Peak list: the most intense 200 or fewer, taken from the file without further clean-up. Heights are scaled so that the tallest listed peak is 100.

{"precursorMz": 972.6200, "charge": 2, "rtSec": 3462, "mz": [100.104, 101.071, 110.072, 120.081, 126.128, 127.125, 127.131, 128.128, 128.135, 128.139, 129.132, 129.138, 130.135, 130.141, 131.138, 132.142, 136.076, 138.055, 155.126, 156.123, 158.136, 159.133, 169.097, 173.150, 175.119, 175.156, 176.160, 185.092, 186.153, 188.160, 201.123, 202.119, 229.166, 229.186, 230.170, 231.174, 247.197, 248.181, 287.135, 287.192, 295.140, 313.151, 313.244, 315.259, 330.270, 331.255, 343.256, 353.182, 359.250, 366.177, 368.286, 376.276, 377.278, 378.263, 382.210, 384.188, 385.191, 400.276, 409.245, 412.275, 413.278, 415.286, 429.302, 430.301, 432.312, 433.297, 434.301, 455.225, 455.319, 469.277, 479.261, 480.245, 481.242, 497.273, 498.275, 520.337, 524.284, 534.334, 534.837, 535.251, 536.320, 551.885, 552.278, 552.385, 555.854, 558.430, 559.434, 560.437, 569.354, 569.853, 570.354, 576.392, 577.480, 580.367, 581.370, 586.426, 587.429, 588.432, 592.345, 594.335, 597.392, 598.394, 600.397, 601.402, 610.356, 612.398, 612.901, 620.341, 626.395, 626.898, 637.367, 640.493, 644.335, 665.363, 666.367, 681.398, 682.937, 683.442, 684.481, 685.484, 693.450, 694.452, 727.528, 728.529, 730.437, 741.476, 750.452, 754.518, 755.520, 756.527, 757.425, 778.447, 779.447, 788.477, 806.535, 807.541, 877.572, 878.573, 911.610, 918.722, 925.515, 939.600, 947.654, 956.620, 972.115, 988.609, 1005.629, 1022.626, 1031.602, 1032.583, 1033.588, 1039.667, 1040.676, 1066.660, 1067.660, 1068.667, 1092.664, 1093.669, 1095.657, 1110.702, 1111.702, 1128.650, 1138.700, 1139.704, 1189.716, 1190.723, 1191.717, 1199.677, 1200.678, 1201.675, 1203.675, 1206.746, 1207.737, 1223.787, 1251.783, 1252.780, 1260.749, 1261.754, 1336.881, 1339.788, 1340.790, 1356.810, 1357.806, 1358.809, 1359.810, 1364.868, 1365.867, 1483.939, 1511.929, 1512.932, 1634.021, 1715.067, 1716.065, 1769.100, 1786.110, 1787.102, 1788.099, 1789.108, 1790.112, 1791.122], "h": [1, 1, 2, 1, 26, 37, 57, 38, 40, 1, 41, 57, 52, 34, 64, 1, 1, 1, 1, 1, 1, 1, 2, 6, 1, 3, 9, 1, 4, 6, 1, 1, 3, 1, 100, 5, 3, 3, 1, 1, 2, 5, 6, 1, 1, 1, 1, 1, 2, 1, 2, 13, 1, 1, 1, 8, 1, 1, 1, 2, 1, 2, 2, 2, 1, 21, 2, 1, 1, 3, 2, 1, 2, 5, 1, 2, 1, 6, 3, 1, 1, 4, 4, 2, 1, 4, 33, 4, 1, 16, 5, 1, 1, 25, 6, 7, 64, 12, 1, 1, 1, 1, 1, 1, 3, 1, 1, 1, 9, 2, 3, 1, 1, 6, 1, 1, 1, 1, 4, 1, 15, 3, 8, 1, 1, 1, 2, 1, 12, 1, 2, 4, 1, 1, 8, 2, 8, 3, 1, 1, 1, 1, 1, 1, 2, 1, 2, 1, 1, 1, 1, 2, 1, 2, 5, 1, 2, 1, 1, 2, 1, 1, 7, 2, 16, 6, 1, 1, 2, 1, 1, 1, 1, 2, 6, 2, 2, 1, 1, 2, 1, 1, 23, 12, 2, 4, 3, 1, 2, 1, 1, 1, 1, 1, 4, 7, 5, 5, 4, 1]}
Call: (tmt)-K(tmt)PAPSQALLFGK(tmt) (99%)
PTMs: a TMT 6/10/11-plex tag on the N-terminus, a TMT 6/10/11-plex tag on K1 and a TMT 6/10/11-plex tag on K12; Chemical formula: C83[13C]12H157N18[15N]3O21; Intensity explained: 85%; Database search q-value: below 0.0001
Identified fragments: immonium Q 101.071, immonium F 120.081, tag reporter 126.128, tag reporter 127.125, tag reporter 127.131, tag reporter 128.128, tag reporter 128.135, tag reporter 128.139, tag reporter 129.132, tag reporter 129.138, tag reporter 130.135, tag reporter 130.141, tag reporter 131.138, tag reporter M+1 132.142, int(PA) 169.097, int(PS) 185.092, intact tag 230.170, intact tag M+1 231.174, int(SQA) 287.135, int(PSQ-H2O) 295.140, int(PSQ) 313.151, int(PAPS) 353.182, y1-NH3 359.250, y1 376.276, y1 M+1 377.278, int(APSQ) 384.188, int(APSQ) M+1 385.191, y2-H2O 415.286, y2 433.297, y2 M+1 434.301, int(PAPSQ) 481.242, int(PSQAL) 497.273, int(PSQAL) M+1 498.275, b6 2+ 534.334, b6 2+ M+1 534.837, int(PAPSQA) 552.278, a1 559.434, a1 M+1 560.437, b7 2+ 569.853, b7 2+ M+1 570.354, y3 580.367, y3 M+1 581.370, b1 587.429, b1 M+1 588.432, int(PSQALL) 610.356, b8 2+ 626.395, b8 2+ M+1 626.898, b9 2+ 682.937, b9 2+ M+1 683.442, b2 684.481, b2 M+1 685.484, y4 693.450, y4 M+1 694.452, a3 727.528, a3 M+1 728.529, b3 755.520, b3 M+1 756.527, y5 806.535, y5 M+1 807.541, y6 877.572, y6 M+1 878.573, a5 911.610, b5 939.600, y7-NH3 988.609, y7 1005.629, a6 1039.667, a6 M+1 1040.676, b6 1067.660, b6 M+1 1068.667, y8 1092.664, y8 M+1 1093.669, a7 1110.702, a7 M+1 1111.702, b7 1138.700, b7 M+1 1139.704, y9 1189.716, y9 M+1 1190.723, y9 M+2 1191.717, a8 1223.787, b8 1251.783, b8 M+1 1252.780, y10 1260.749, y10 M+1 1261.754, a9 1336.881, y11-H2O 1339.788, y11-H2O M+1 1340.790, y11 1357.806, y11 M+1 1358.809, y11 M+2 1359.810, b9 1364.868, b9 M+1 1365.867, a10 1483.939, b10 1511.929, b10 M+1 1512.932

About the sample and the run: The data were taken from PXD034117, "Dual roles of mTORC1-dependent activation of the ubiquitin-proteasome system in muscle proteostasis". The sample was sourced from Mus musculus. Digestion of the proteins employed trypsin. Spectra from Q Exactive HF.